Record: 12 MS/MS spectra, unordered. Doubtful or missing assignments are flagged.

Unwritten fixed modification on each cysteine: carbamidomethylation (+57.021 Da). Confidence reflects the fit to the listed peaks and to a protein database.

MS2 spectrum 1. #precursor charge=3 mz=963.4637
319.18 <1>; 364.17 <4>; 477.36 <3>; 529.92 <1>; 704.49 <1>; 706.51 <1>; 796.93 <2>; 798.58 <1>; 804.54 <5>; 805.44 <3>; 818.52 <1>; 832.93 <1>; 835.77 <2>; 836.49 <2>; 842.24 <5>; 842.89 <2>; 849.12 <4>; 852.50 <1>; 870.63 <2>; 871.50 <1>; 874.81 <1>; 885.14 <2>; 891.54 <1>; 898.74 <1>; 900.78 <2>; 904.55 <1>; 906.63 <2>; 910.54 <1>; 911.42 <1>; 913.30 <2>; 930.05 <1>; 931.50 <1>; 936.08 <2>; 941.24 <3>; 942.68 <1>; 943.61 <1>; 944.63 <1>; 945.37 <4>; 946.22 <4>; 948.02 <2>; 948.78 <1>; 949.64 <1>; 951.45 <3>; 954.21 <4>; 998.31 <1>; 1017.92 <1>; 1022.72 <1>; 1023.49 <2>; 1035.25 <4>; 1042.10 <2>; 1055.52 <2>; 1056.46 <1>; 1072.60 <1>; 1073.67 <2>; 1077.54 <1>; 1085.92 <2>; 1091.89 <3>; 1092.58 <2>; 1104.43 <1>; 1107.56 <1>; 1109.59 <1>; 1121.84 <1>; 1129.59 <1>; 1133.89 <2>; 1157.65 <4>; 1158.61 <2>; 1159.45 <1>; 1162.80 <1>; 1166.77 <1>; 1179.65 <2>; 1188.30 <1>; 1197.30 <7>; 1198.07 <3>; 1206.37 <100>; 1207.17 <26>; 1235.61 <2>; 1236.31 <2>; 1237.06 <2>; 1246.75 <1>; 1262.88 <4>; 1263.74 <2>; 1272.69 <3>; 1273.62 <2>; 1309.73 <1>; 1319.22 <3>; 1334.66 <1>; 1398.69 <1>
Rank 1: SYIIPGSTPGHDNVDQN[Deamidated]TWVTIETDK, leaning or SYIIPGSTPGHDNVDQNTWVTIETDK isolated at M+1, doubtful or SYIIPGSTPGHDN[Deamidated]VDQNTWVTIETDK, doubtful
Peaks accounted for under the best match: 1206.37 = y22^2 | 364.17 = b3 | 477.36 = b4 | 1091.89 = b20^2 | 1085.92 = y19^2

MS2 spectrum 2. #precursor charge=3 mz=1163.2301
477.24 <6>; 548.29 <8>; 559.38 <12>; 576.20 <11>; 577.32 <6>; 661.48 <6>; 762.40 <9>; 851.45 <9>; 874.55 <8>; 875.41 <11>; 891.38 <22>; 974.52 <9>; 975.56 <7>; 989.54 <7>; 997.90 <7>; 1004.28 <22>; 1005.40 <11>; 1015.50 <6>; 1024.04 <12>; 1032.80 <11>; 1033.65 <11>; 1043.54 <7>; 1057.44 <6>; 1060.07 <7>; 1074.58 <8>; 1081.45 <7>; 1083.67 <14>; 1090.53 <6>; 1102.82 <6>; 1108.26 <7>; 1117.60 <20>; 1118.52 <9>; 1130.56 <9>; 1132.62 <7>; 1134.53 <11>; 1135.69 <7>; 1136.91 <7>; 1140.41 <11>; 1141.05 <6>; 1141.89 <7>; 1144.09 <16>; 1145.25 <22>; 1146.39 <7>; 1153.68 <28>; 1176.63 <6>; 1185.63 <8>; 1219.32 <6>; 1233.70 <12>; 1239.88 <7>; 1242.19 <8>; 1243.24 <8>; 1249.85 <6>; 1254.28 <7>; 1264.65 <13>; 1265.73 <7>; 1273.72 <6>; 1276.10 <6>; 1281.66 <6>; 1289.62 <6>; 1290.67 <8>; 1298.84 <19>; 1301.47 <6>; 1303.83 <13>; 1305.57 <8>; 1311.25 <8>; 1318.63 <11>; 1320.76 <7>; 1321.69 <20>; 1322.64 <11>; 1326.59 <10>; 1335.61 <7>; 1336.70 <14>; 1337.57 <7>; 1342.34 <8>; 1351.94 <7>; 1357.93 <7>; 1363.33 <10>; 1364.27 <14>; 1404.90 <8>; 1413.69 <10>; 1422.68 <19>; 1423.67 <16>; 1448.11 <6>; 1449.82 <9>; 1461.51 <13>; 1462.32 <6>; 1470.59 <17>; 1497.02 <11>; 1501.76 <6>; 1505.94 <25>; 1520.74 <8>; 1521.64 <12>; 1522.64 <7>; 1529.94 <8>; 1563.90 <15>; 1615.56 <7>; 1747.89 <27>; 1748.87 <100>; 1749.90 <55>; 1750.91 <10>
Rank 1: EDRPITTQDYVGWSMWVTGFLLETIADSQK isolated at M+1, fairly confident
Peaks accounted for: 1505.94 = b26^2 | 891.38 = y8 | 1117.60 = y10 | 1321.69 = y12 | 1298.84 = b22^2 | 1422.68 = y13 | 1470.59 = b25^2 | 1423.67 = y13+i | 1083.67 = b18^2 | 1264.65 = y11 | 559.38 = y10^2 | 1521.64 = y14 | 1024.04 = b17-18^2 | 1134.53 = y20^2 | 1032.80 = b17^2 | 1322.64 = y12+i | 1318.63 = b11 | 1413.69 = b24^2 | 1363.33 = b23^2 | 762.40 = y7 | 974.52 = b16-18^2 | 1118.52 = y10+i | 1242.19 = b21^2 | 548.29 = y5 | 1185.63 = b20^2 | 1522.64 = y14+i | 1265.73 = y11+i | 1289.62 = b22-18^2 | 1273.72 = y22^2 | 477.24 = y4

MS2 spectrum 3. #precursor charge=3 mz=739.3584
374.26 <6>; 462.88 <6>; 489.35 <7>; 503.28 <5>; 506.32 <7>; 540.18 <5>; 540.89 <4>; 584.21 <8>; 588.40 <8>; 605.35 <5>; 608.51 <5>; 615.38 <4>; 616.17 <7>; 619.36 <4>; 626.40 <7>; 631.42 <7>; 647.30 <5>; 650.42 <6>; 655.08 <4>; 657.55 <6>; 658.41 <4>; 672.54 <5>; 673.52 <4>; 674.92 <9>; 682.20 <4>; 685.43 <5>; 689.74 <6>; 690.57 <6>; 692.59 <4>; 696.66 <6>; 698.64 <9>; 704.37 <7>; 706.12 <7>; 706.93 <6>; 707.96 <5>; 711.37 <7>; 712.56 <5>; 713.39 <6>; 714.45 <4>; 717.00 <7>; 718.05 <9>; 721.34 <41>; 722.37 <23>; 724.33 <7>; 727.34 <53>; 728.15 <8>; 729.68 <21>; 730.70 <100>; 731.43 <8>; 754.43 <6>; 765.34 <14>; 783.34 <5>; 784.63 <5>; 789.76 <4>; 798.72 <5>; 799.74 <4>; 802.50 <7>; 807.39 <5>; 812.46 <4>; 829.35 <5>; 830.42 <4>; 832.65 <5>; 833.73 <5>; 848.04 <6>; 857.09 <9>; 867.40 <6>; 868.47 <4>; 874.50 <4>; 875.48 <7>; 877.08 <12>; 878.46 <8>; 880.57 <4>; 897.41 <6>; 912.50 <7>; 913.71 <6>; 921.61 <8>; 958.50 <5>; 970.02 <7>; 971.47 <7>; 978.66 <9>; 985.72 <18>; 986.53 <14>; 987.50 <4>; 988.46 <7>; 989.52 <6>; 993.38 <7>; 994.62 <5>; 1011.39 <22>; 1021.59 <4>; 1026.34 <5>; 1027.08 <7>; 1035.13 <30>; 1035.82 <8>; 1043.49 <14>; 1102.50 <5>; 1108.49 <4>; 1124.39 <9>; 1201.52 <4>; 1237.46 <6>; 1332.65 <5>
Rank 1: HTVVVSMLGSSENENGAENIK isolated at M+1, fairly confident
Peaks accounted for: 1035.13 = b20^2 | 1011.39 = b10 | 857.09 = b17^2 | 674.92 = y13^2 | 978.66 = b19^2 | 921.61 = b18^2 | 631.42 = y6 | 988.46 = y9 | 867.40 = b8 | 374.26 = y3 | 754.43 = b7 | 503.28 = y4 | 868.47 = b8+i | 874.50 = y8

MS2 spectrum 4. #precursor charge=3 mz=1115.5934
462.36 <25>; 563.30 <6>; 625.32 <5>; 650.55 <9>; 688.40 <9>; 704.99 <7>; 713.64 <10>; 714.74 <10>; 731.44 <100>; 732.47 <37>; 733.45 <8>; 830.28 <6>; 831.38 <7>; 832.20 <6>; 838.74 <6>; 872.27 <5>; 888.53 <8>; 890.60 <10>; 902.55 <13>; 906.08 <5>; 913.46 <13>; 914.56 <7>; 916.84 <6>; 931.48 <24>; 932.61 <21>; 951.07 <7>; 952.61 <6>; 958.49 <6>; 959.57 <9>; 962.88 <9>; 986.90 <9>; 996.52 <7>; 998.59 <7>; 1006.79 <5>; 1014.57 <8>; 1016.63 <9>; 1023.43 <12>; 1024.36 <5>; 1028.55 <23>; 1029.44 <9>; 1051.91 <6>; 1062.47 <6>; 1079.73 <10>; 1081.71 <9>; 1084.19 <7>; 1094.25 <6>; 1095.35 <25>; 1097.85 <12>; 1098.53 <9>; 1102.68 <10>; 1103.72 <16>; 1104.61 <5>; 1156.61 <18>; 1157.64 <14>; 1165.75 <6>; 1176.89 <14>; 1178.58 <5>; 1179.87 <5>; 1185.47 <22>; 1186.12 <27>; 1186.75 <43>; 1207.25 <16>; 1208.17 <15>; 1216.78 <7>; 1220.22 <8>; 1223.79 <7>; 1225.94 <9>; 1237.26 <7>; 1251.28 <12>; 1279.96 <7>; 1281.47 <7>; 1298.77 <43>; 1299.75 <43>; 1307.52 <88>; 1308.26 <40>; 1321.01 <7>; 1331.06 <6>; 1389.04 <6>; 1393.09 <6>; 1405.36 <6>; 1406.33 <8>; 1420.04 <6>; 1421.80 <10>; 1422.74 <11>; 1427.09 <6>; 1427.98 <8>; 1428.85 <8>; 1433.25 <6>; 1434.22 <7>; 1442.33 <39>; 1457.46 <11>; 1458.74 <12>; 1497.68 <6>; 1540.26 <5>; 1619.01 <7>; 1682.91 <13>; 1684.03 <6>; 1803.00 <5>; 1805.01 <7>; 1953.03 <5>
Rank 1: no reliable match

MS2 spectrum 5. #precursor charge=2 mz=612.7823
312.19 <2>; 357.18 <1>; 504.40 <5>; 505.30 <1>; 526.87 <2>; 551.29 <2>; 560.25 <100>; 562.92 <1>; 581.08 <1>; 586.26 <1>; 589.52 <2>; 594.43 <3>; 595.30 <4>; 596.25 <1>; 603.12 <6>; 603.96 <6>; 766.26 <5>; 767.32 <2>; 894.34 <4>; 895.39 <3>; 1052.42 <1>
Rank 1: DTLQDDQNFK isolated at M+1, fairly confident
Peaks accounted for: 504.40 = y8^2 | 766.26 = y6 | 894.34 = y7 | 895.39 = y7+i | 312.19 = b3-18 | 767.32 = y6+i

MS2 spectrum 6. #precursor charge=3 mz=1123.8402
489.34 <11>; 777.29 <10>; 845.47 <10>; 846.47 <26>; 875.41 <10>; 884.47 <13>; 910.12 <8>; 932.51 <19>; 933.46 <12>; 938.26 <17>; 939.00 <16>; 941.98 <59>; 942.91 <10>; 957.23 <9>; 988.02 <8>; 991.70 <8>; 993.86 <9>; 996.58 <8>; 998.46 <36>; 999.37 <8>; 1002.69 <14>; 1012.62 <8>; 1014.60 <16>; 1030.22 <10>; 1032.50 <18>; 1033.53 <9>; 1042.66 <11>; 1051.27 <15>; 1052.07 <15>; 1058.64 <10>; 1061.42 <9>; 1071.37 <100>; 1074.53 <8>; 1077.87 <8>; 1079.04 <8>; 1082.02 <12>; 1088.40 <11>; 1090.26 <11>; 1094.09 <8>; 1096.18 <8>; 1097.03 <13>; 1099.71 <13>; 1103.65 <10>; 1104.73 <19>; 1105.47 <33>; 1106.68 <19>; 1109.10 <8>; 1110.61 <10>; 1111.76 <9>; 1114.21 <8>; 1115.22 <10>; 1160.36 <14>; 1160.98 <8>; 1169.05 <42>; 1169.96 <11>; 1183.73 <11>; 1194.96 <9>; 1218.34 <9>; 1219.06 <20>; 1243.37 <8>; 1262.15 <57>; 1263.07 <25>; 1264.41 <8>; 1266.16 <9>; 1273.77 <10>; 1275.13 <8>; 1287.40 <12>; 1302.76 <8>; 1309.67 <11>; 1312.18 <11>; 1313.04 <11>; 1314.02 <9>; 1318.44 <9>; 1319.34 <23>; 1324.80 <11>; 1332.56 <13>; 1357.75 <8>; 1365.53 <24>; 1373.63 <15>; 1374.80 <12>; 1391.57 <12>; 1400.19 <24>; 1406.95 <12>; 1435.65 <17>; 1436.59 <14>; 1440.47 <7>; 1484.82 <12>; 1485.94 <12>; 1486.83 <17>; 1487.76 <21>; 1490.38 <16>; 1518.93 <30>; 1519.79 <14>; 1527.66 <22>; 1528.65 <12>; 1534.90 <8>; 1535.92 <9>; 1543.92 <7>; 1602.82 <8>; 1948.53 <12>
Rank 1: GAWPSAYLSVQNVIDCGNAGSCEGGDDVGVWK isolated at M+1, confident
Peaks accounted for: 941.98 = y18^2 | 1262.15 = y24^2 | 1169.05 = y22^2 | 998.46 = y19^2 | 1518.93 = b30^2 or y29-18^2 | 846.47 = b8 | 1365.53 = y13 | 1400.19 = y26^2 | 1527.66 = y29^2 | 932.51 = y9 | 1032.50 = b10 | 1435.65 = y27^2 | 1486.83 = b14 | 1014.60 = b10-18 | 1002.69 = b19^2 | 884.47 = y17^2 | 489.34 = y4 | 1324.80 = b26-18^2 | 875.41 = y8 | 1033.53 = b10+i | 1061.42 = y10 | 910.12 = b17^2 | 1602.82 = b31-18^2 | 1074.53 = b21^2 | 1440.47 = b28^2

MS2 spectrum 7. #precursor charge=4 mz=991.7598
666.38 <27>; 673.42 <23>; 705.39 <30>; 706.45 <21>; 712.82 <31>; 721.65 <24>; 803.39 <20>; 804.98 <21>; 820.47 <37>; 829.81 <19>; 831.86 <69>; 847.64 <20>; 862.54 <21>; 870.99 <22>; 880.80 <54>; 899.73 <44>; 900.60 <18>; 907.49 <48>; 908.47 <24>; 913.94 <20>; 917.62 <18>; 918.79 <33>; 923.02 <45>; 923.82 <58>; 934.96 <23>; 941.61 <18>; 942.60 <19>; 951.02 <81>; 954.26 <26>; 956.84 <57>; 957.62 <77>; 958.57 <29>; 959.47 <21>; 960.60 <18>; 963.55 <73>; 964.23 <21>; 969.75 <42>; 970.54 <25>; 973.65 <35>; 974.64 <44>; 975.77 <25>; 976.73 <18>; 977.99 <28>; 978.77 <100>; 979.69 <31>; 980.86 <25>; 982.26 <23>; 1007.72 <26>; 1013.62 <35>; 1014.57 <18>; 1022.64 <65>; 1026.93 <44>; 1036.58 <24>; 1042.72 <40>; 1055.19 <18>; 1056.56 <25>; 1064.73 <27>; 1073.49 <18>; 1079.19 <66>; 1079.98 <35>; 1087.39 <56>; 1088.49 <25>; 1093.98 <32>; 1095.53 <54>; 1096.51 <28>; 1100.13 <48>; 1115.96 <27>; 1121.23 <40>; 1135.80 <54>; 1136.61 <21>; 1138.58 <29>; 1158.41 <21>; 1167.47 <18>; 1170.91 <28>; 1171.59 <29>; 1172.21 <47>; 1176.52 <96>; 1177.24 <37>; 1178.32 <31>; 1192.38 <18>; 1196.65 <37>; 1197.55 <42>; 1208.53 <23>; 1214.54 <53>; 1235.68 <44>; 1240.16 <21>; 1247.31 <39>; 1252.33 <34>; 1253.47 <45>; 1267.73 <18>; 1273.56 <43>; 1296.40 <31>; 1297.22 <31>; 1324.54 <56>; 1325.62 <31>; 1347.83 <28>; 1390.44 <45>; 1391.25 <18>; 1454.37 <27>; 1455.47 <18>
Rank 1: LPLINDGYAVQSTSYALLAHINHFGATTSSDSTSGLIK isolated at M+1, fairly confident
Peaks accounted for: 1176.52 = y34^3 | 957.62 = b9 | 1079.19 = y21^2 | 1022.64 = y20^2 | 1324.54 = y14 | 1095.53 = y11 | 1135.80 = y22^2 | 907.49 = y9 | 1100.13 = y32^3 | 1390.44 = y27^2 | 1121.23 = b21^2 | 820.47 = y8 | 1196.65 = y12 | 1325.62 = y14+i | 1296.40 = y25^2 | 705.39 = y7 | 958.57 = b9+i | 1096.51 = y11+i | 666.38 = b6 | 1454.37 = y28^2 | 1064.73 = b20^2 | 1056.56 = b10 | 908.47 = y9+i | 1267.73 = y13

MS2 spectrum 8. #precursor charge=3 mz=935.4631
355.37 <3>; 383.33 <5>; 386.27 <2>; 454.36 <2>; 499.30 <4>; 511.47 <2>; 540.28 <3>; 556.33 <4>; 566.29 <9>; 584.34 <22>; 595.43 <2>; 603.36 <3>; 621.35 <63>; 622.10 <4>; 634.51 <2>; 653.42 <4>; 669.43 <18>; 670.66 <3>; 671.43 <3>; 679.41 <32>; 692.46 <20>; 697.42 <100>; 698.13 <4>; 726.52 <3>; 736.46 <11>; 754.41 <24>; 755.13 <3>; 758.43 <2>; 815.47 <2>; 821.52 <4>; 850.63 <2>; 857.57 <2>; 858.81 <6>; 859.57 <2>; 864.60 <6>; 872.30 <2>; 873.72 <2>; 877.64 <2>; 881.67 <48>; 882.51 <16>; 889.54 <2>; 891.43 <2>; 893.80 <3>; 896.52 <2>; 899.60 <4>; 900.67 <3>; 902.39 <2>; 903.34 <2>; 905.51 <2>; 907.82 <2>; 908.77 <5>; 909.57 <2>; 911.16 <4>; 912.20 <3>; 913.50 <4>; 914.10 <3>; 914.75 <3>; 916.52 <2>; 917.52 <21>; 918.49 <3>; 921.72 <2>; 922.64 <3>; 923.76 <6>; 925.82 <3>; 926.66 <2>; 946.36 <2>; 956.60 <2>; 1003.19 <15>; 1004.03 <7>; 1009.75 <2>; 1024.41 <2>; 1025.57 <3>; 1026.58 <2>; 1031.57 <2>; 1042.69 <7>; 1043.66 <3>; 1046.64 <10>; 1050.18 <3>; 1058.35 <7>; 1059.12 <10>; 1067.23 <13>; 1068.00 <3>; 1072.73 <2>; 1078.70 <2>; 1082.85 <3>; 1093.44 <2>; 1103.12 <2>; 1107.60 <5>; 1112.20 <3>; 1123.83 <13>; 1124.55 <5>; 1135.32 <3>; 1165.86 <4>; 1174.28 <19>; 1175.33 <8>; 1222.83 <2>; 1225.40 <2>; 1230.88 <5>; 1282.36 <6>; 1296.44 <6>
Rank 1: VLMLTLQNEPPN[Deamidated]LDTNAEDKEQYK, tentative or VLMLTLQNEPPNLDTNAEDKEQYK isolated at M+1, doubtful or VLMLTLQN[Deamidated]EPPNLDTNAEDKEQYK, doubtful
Peaks accounted for under the best match: 881.67 = y15^2 | 669.43 = y17^3 | 1003.19 = y17^2 | 1123.83 = y19^2 | 1067.23 = y18^2 | 1046.64 = b19-18^2 | 1042.69 = b9 | 1124.55 = y9 | 913.50 = b8 | 653.42 = b6-18 | 1043.66 = b9+i | 671.43 = b6

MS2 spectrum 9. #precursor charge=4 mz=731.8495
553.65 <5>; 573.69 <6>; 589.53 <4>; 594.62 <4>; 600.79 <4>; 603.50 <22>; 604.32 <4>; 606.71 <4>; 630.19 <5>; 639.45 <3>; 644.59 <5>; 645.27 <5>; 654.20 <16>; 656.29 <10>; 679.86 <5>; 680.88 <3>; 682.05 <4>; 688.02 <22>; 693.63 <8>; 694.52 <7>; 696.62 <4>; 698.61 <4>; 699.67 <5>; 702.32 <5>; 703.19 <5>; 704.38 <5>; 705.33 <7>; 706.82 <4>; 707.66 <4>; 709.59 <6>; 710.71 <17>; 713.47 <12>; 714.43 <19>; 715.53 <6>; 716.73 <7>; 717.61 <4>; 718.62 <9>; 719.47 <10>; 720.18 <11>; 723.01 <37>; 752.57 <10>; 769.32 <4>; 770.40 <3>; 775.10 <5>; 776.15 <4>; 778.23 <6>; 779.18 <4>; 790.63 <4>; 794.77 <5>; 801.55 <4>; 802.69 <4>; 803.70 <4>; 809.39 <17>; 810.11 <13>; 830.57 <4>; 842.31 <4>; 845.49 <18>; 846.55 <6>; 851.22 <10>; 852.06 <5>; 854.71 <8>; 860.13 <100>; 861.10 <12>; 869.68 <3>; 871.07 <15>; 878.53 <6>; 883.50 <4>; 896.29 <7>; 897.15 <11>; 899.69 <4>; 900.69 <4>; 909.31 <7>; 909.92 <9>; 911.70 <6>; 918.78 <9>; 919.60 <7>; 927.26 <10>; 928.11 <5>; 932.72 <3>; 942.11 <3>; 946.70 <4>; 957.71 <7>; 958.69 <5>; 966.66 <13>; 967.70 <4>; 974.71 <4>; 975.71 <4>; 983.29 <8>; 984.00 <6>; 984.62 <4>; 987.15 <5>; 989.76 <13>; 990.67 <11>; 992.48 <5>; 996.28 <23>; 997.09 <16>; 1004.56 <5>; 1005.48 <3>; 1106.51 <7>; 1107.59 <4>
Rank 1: KLEVEDMFNVTNEDASEDLGNRLER isolated at M+1, confident
Peaks accounted for: 860.13 = y15^2 | 688.02 = y12^2 | 603.50 = b10^2 | 714.43 = b6 | 845.49 = b7 | 710.71 = b12^2 | 809.39 = y14^2 | 966.66 = y17^2 | 752.57 = y13^2 | 909.92 = y16^2 | 1106.51 = b9 | 846.55 = b7+i | 715.53 = b6+i | 992.48 = b8 | 1107.59 = b9+i

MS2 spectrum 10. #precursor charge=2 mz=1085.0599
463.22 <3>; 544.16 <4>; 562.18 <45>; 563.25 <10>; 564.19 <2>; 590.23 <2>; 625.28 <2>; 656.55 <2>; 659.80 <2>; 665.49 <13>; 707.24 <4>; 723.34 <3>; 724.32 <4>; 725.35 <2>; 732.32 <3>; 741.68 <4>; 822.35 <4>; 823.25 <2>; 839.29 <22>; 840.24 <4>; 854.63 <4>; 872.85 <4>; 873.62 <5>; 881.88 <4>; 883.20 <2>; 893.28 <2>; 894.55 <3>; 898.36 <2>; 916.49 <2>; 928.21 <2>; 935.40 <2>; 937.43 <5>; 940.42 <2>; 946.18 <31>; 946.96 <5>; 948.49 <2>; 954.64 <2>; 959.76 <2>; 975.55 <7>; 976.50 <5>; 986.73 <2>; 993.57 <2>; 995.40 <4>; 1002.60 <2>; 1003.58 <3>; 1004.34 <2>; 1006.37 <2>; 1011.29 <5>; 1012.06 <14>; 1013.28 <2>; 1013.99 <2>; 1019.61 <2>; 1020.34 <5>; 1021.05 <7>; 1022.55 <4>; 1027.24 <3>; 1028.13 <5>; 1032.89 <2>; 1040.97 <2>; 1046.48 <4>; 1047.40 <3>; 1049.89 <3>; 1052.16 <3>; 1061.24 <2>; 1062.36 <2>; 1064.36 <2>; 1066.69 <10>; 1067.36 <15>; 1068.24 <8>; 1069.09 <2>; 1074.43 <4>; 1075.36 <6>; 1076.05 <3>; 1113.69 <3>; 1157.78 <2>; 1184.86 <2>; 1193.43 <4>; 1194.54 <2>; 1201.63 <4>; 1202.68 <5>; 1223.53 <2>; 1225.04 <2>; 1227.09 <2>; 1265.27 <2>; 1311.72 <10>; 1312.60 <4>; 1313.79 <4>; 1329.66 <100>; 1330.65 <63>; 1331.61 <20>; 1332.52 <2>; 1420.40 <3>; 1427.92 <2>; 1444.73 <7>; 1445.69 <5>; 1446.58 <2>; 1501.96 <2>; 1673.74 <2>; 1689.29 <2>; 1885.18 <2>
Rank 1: NYPSYVDPGTVPRPEIVHK isolated at M+1, fairly confident or N[Deamidated]YPSYVDPGTVPRPEIVHK, doubtful
Peaks accounted for under the best match: 1329.66 = y12 | 1330.65 = y12+i | 946.18 = y17^2 | 839.29 = b7 | 665.49 = y12^2 | 1311.72 = y12-18 | 1444.73 = y13 | 975.55 = y8 | 1445.69 = y13+i | 822.35 = b7-17 | 840.24 = b7+i | 707.24 = b6-17 | 1193.43 = b11 | 724.32 = b6 | 725.35 = b6+i | 1194.54 = b11+i | 823.25 = b7-17+i

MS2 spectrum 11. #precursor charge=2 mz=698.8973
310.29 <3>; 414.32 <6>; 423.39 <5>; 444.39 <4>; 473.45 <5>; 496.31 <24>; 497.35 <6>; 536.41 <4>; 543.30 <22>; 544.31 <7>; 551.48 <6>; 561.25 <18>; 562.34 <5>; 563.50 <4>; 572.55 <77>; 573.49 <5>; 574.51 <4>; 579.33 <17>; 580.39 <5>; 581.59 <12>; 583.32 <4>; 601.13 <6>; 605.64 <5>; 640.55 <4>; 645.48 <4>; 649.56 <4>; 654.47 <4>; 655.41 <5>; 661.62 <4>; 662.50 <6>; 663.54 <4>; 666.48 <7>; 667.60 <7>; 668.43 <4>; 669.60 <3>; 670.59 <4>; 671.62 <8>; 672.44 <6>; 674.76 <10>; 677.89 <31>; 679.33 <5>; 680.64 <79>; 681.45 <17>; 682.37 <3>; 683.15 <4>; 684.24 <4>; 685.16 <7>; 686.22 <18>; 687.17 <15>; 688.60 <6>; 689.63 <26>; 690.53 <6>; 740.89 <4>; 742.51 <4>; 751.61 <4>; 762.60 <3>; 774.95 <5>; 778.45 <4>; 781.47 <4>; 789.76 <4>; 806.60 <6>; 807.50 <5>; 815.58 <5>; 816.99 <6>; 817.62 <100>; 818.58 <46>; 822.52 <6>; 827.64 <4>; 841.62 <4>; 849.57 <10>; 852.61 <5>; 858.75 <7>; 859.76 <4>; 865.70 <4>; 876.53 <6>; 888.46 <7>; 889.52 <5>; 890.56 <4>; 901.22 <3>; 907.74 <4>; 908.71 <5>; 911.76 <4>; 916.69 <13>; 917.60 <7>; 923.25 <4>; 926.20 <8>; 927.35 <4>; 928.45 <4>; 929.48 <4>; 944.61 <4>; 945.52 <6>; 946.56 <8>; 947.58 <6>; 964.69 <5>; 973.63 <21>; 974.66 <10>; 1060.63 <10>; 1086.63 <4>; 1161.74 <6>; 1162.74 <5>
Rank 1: FSTSGVPALLIYK isolated at M+1, confident
Peaks accounted for: 817.62 = y7 | 572.55 = y11-18^2 | 818.58 = y7+i | 689.63 = prec-18^2 | 973.63 = y9 or b10 | 561.25 = b6-18 | 579.33 = b6 | 916.69 = y8 | 581.59 = y11^2 | 1060.63 = y10 | 917.60 = y8+i | 1161.74 = y11 | 580.39 = b6+i | 562.34 = b6-18+i | 1162.74 = y11+i | 1086.63 = b11 | 649.56 = y5 | 536.41 = y4 | 310.29 = y2

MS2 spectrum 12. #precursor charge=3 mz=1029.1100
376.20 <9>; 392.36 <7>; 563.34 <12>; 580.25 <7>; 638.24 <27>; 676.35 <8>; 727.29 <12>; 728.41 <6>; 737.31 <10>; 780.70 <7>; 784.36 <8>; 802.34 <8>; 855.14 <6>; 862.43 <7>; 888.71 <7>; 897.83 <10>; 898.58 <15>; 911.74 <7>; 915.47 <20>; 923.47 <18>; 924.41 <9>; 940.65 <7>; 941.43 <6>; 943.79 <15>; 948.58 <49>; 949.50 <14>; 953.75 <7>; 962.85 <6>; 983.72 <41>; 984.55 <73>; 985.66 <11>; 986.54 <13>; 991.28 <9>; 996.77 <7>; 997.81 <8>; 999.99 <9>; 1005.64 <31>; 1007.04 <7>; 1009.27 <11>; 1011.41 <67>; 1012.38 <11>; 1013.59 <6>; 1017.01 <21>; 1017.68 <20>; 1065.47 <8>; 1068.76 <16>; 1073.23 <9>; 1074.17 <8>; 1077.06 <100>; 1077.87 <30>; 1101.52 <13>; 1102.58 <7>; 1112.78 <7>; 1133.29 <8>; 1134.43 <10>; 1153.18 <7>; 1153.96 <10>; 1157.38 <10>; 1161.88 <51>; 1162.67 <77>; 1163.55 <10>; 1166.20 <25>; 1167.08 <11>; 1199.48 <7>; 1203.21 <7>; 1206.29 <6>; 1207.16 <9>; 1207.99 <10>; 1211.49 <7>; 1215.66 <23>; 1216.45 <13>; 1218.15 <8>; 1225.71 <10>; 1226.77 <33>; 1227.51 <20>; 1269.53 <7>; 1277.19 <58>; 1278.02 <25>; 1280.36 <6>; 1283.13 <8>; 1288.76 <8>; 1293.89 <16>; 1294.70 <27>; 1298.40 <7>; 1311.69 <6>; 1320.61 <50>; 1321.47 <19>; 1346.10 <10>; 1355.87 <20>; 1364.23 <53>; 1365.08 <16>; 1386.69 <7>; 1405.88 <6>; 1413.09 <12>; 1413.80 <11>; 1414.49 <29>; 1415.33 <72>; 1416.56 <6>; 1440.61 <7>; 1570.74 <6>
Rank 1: EQTSSTEGLWATCHGTQCQWVFDN[Deamidated]NK, leaning or EQTSSTEGLWATCHGTQCQWVFDNN[Deamidated]K, doubtful
Peaks accounted for under the best match: 1077.06 = y17^2 | 1277.19 = y21^2 | 1364.23 = y23^2 | 1161.88 = y19^2 | 1320.61 = y22^2 | 948.58 = y15^2 | 983.72 = y16^2 | 1226.77 = y20^2 | 1414.49 = y24^2 | 638.24 = y5 | 1166.20 = b20-18^2 | 1215.66 = b21-18^2 | 915.47 = b9-18 | 923.47 = y7 | 1101.52 = b10-18 | 1413.09 = b24^2 | 897.83 = y14^2 | 737.31 = y6 | 924.41 = y7+i | 376.20 = y3 | 802.34 = b8-18 | 1153.18 = y19-18^2 | 1211.49 = y9 | 1440.61 = y11 | 1102.58 = b10-18+i | 1298.40 = b22^2 | 1311.69 = y22-18^2 | 1570.74 = b14-18

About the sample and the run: Material from Magallana gigas was analysed. The protein sample was treated with trypsin for digestion. Fragments were measured at unit resolution, so match them within 0.5 m/z.